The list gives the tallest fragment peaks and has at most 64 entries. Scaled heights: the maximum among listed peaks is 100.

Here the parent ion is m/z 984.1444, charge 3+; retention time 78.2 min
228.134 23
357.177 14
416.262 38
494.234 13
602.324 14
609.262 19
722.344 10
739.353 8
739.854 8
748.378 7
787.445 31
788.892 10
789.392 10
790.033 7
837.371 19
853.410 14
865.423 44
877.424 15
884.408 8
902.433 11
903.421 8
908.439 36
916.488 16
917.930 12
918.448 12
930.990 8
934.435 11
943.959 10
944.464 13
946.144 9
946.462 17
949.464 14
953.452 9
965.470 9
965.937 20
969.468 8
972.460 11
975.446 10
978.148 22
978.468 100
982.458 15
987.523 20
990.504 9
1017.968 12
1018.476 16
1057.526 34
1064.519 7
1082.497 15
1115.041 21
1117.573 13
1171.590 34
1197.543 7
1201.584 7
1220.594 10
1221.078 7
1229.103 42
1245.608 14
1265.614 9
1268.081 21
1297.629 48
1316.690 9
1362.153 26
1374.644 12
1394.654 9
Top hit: NLEHDLDNIREQVEEEAEGKADLQR (prob. 99%)
PTMs: none | Formula: C121H196N38O48 | Precursor error: +1.7 ppm | Bond coverage: 17 of 24 | Stretches of unproven order: N1-L2, N8-I9, E11-Q12, G19-K20, A21-D22, L23-R25
Fragment ions:
  416.262 y(3)+
  602.324 y(5)+
  787.445 y(7)+
  916.488 y(8)+
  987.523 y(9)+
  1245.608 y(11)+
  1374.644 y(12)+
  943.959 y(16)++
  1057.526 y(18)++
  1115.041 y(19)++
  1171.590 y(20)++
  1229.103 y(21)++
  1297.629 y(22)++
  865.423 y(22)+++
  1362.153 y(23)++
  908.439 y(23)+++
  228.134 b(2)+
  357.177 b(3)+
  494.234 b(4)+
  609.262 b(5)+
  722.344 b(6)+
  837.371 b(7)+
  1064.519 b(9)+
  1220.594 b(10)+
  739.353 b(12)++
  788.892 b(13)++
  853.410 b(14)++
  917.930 b(15)++
  982.458 b(16)++
  1017.968 b(17)++
  1082.497 b(18)++
  1268.081 b(22)++
  1201.584 b(21)-H2O++
  978.148 precursor-H2O+++
  978.468 precursor-NH3+++
  739.854 b(12)++ isotope
  789.392 b(13)++ isotope
  944.464 y(16)++ isotope
  1018.476 b(17)++ isotope

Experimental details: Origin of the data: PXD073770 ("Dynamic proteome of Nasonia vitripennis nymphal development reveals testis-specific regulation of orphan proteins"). The sample material stems from Nasonia vitripennis. Proteolysis: trypsin. Measured on Q Exactive HF.